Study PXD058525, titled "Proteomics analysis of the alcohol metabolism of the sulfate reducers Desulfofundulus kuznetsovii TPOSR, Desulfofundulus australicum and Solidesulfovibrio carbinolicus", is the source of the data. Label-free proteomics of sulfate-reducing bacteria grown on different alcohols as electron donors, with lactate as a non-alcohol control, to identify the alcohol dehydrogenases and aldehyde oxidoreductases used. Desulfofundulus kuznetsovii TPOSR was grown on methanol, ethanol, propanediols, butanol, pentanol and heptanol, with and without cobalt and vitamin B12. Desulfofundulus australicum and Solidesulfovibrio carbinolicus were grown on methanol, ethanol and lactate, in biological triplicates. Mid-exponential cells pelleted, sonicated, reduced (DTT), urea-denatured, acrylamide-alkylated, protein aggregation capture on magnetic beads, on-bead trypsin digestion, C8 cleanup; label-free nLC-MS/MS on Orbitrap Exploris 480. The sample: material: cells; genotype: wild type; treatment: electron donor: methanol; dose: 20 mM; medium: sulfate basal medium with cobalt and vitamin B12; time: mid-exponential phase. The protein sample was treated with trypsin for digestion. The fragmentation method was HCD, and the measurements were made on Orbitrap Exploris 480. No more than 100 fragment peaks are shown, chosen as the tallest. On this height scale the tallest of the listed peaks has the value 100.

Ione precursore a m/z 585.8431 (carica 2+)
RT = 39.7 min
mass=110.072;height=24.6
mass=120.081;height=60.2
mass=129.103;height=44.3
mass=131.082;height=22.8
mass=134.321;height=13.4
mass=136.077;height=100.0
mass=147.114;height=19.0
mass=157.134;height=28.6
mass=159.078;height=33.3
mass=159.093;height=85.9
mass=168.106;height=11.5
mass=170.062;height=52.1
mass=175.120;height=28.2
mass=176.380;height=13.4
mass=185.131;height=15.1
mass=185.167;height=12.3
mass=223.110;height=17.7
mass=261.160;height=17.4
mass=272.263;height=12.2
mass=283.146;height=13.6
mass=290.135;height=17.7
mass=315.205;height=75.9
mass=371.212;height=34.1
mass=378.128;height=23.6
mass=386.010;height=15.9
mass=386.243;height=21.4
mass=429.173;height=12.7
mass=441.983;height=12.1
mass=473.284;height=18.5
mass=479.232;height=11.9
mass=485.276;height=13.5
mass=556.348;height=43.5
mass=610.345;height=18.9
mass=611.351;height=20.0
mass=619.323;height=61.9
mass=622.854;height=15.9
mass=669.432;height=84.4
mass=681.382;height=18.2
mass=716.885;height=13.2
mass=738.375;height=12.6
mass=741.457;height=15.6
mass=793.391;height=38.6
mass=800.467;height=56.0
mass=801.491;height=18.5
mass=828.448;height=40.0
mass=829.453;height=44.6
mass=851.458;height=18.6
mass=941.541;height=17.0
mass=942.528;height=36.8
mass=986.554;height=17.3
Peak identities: 147.114: y1 +K, 315.205: y3 +PA, 386.243: y4 +A, 556.348: y6 +GL, 669.432: y7 +L, 800.467: y8 +M, 986.554: y9 +W, 185.131: b2 +LA, 371.212: b3 +W, 129.103: y1-18, 485.276: y9-17^2, 157.134: a2, 159.093: imm. W
ID: LAWMLGLAPAK, probability 99%
Elemental formula: C56H91N13O12S
Intensity explained: 37%
Cleavages seen: 7 of 10
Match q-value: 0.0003
Observed mass: 1169.672 Da
Likely also present: ASYDDFLIFAHAVQR (3+, m/z 584.97): 159.078: b2, 175.120: y1, 473.284: y4, 610.345: y5, 681.382: y6, 828.448: y7, 941.541: y8